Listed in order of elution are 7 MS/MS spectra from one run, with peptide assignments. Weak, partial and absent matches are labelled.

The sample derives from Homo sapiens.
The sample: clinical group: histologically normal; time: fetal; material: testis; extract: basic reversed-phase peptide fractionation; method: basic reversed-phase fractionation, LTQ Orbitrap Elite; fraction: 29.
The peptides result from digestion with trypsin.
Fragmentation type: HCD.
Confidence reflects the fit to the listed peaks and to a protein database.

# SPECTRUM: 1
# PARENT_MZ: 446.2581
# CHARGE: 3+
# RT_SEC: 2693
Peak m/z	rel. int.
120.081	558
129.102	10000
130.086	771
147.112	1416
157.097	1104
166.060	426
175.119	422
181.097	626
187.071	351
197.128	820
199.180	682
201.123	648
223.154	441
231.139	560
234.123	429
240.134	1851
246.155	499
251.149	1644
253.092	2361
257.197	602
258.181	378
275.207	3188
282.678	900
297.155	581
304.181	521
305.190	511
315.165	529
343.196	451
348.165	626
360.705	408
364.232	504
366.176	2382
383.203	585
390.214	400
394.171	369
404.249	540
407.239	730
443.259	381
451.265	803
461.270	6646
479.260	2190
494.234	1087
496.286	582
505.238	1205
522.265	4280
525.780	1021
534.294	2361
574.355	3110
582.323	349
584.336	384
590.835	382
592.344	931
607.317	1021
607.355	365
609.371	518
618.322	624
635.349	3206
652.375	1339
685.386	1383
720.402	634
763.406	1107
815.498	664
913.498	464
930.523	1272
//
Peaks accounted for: 129.102 a1, 130.086 y1-NH3, 147.112 y1, 157.097 b1, 187.071 int. GE, 223.154 int. LH-CO, 231.139 y4 2+, 251.149 int. LH, 253.092 int. HD, 257.197 y2-H2O, 258.181 y2-NH3, 275.207 y2, 297.155 int. GEK-H2O, 315.165 int. GEK, 343.196 y6-NH3 2+, 366.176 int. LHD, 404.249 y3, 407.239 b3, 443.259 y4-H2O, 461.270 y4, 479.260 int. LHDL, 494.234 int. HDLQ, 522.265 b4, 525.780 y9-NH3 2+, 534.294 y9 2+, 574.355 y5, 582.323 y10-NH3 2+, 590.835 y10 2+, 607.355 a5, 635.349 b5, 685.386 y6-NH3, 763.406 b6, 815.498 y7, 913.498 y8-NH3, 930.523 y8
Possible peptides:
* [Carbamyl]-LLHDLQIGEKK [99%]

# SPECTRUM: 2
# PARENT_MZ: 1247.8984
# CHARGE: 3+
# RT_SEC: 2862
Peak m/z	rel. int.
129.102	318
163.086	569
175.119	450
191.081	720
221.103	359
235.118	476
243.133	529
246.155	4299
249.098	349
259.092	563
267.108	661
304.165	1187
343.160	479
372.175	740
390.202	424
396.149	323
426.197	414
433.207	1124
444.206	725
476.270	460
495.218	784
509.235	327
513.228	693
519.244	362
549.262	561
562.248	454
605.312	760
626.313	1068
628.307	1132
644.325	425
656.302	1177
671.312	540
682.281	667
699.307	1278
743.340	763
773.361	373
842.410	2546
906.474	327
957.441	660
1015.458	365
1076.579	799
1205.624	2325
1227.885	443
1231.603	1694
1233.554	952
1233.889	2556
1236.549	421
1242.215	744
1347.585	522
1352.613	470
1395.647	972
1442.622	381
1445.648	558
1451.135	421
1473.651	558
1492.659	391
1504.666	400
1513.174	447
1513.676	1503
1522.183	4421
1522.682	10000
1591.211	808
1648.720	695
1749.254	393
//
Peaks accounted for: 163.086 a1, 175.119 y1, 191.081 b1, 246.155 y2, 304.165 b2, 372.175 y7 2+, 396.149 int. EEH, 433.207 b3, 509.235 int. LEEH, 549.262 y5, 562.248 b4, 671.312 a5, 699.307 b5, 743.340 y7, 842.410 y8, 957.441 y9, 1233.554 y11, 1242.215 prec-NH3 3+, 1347.585 y12, 1473.651 y28 2+, 1513.174 y29-H2O 2+, 1513.676 y29-NH3 2+, 1522.183 y29 2+, 1522.682 y29 2+ isotope, 1648.720 y15
Possible peptides:
* [Carbamyl]-FLEEHPGGEEVLREQAGGDATENFEDVGHSTDAR [90%]

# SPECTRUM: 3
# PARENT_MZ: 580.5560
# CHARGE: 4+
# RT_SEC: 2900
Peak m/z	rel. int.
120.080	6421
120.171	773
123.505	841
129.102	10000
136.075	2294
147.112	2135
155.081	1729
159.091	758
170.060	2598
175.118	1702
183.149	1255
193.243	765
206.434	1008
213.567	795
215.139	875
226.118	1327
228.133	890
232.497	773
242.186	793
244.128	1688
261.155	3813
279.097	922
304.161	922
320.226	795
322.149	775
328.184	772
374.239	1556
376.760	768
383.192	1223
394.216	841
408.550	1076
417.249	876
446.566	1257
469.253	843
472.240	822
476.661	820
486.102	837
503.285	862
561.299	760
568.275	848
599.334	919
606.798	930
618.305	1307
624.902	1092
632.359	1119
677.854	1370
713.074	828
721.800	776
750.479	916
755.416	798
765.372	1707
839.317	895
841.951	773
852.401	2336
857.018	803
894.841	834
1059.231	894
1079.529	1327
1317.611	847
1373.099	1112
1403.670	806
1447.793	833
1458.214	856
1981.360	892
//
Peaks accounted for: 120.080 imm F, 129.102 y1-H2O, 147.112 y1, 244.128 y2-NH3, 261.155 y2, 374.239 y3, 383.192 y6 2+, 472.240 int. KVDE, 503.285 y4, 618.305 y5, 677.854 b11 2+, 765.372 y6, 852.401 y7, 1079.529 y9
Possible peptides:
* [Carbamyl]-KIKVDEFVTHNLSFDEINK [99%]

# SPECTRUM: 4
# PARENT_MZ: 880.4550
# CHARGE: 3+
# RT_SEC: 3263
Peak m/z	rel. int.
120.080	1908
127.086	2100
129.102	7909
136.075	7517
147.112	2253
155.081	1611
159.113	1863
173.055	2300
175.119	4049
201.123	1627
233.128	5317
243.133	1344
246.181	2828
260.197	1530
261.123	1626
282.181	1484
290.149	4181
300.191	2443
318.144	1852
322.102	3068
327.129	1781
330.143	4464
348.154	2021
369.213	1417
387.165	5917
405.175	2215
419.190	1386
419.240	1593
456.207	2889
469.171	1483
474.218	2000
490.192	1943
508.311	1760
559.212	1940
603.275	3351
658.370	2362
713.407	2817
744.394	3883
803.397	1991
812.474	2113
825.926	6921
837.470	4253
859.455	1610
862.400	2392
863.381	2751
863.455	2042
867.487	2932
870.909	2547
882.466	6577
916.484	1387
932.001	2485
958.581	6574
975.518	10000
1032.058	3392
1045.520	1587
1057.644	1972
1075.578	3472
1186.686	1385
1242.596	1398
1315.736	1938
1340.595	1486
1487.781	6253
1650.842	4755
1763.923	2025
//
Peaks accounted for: 120.080 imm F, 127.086 int. GP-CO, 129.102 y1-H2O, 136.075 imm Y, 147.112 y1, 155.081 int. GP, 173.055 b1, 201.123 int. SI, 233.128 int. PY-CO, 246.181 y2, 261.123 int. PY, 282.181 int. ISV-H2O, 300.191 int. ISV, 318.144 int. GPY, 327.129 b3, 330.143 int. PYS-H2O, 348.154 int. PYS, 405.175 int. GPYS, 490.192 b4, 559.212 b5-H2O, 658.370 y11 2+, 713.407 int. PRSPFK, 744.394 y13 2+, 825.926 y14 2+, 882.466 y15 2+, 932.001 y16 2+, 958.581 y8, 975.518 y17 2+, 1032.058 y18 2+, 1057.644 y9, 1075.578 y19 2+, 1186.686 y10, 1315.736 y11, 1487.781 y13, 1650.842 y14, 1763.923 y15
Possible peptides:
* [Carbamyl]-EGPYSISVLYGDEEVPRSPFKVK [99%]

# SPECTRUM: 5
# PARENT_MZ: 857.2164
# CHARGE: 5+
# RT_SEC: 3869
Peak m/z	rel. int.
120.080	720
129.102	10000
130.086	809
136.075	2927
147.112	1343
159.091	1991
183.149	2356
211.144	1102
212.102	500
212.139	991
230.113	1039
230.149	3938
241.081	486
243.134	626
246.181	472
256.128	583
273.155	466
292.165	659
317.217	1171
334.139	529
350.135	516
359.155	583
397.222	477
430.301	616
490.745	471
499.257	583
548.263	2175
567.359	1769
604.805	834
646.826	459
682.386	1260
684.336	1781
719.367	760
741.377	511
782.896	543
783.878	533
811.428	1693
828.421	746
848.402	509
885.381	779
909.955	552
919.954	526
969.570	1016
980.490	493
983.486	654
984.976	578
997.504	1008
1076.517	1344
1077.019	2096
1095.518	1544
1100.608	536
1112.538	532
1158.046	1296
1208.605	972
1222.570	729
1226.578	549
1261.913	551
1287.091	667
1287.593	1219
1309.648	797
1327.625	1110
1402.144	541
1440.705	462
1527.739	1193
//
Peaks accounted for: 120.080 imm F, 129.102 y1-H2O, 130.086 y1-NH3, 136.075 imm Y, 147.112 y1, 159.091 imm W, 183.149 int. PI-CO, 211.144 int. PI, 212.102 int. NP, 230.113 int. TQ, 246.181 y2, 256.128 b2-NH3, 273.155 b2, 292.165 int. YK, 317.217 y3, 334.139 int. GEF, 350.135 int. EYG, 359.155 int. TQE, 397.222 int. PIW, 430.301 y4, 490.745 y8-NH3 2+, 499.257 y8 2+, 548.263 y9-NH3 2+, 567.359 y5, 682.386 y6, 684.336 b11 2+, 782.896 b13-NH3 2+, 811.428 y7, 828.421 y14 2+, 909.955 y15 2+, 919.954 b15 2+, 983.486 y16 2+, 997.504 y8, 1076.517 y18 2+, 1077.019 y18 2+ isotope, 1112.538 y9, 1158.046 y19 2+, 1222.570 y20 2+, 1226.578 y10, 1287.091 y21 2+, 1287.593 y21 2+ isotope, 1327.625 y11, 1440.705 y12, 1527.739 y13
Possible peptides:
* [Carbamyl]-TKPIWTRNPDDITQEEYGEFYKSLTNDWEDHLAVK [99%]

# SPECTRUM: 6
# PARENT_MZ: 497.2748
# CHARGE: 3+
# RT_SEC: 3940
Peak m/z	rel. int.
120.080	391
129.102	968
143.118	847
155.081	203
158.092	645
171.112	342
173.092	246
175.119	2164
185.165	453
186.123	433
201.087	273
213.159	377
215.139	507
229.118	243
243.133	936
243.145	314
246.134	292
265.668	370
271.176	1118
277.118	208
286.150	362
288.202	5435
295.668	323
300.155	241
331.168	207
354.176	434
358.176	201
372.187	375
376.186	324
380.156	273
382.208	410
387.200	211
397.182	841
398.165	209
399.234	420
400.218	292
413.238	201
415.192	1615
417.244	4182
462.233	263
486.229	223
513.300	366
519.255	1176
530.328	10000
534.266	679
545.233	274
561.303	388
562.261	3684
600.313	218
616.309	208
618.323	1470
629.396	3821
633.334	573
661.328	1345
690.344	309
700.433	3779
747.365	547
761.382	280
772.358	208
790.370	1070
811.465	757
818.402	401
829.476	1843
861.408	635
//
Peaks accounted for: 120.080 imm F, 143.118 int. AV-CO, 158.092 y1-NH3, 171.112 int. AV, 173.092 int. EA-CO, 175.119 y1, 185.165 int. VL-CO, 186.123 int. GK, 201.087 int. EA, 213.159 int. VL, 215.139 int. LE-CO, 229.118 int. VE, 243.133 int. LE, 265.668 y4 2+, 271.176 y2-NH3, 277.118 int. EF, 286.150 b3, 288.202 y2, 300.155 int. VEA, 331.168 b6 2+, 358.176 int. EFV-H2O, 376.186 int. EFV, 387.200 a4, 397.182 b4-H2O, 398.165 b4-NH3, 399.234 y3-H2O, 400.218 y3-NH3, 413.238 int. EAVL, 415.192 b4, 417.244 y3, 462.233 int. GKEF, 513.300 y4-NH3, 530.328 y4, 534.266 a5, 545.233 b5-NH3, 562.261 b5, 629.396 y5, 633.334 a6, 661.328 b6, 700.433 y6, 772.358 b7-H2O, 790.370 b7, 811.465 y7-H2O, 829.476 y7, 861.408 b8
Possible peptides:
* [Carbamyl]-GGKEFVEAVLELR [99%]

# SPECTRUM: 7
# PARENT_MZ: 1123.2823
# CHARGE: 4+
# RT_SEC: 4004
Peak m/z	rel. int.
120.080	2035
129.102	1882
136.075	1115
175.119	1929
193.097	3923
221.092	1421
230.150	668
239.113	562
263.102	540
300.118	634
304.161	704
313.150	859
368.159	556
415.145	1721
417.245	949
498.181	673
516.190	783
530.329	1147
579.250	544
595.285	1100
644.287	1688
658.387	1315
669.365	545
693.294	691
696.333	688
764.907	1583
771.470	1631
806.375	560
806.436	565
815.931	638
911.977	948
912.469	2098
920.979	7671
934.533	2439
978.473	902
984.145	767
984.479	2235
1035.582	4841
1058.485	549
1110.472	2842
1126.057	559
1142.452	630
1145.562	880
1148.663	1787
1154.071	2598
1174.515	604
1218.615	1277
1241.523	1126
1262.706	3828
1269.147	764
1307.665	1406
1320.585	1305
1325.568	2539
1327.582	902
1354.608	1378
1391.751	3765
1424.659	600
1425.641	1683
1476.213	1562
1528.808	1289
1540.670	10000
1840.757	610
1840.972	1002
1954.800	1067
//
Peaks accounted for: 120.080 imm F, 136.075 imm Y, 175.119 y1, 193.097 a2, 221.092 b2, 230.150 int. TK, 239.113 int. TH, 263.102 int. FD, 300.118 int. DPS, 304.161 y2, 313.150 int. PNT, 368.159 b3, 415.145 int. DPSD, 417.245 y3, 516.190 int. PSDDT, 530.329 y4, 579.250 int. PNTHE, 644.287 int. PSDDTK, 658.387 y5, 693.294 int. PNTHEN, 764.907 y12 2+, 771.470 y6, 911.977 y15-H2O 2+, 912.469 y15-NH3 2+, 920.979 y15 2+, 934.533 y7, 984.145 y25 3+, 984.479 y25 3+ isotope, 1035.582 y8, 1142.452 b9, 1145.562 y19-NH3 2+, 1148.663 y9, 1154.071 y19 2+, 1241.523 b10, 1262.706 y10, 1325.568 b23 2+, 1354.608 b11, 1391.751 y11, 1425.641 b12, 1528.808 y12, 1540.670 b13, 1954.800 b17
Possible peptides:
* GYFDEEMNRVLADPSDDTKGFFDPNTHENLTYLQLLER [70%]
* GYFDEEMNRVLADPSDDTKGFFDPNTHENLTYLQLLQ[Deamidated]R [20%]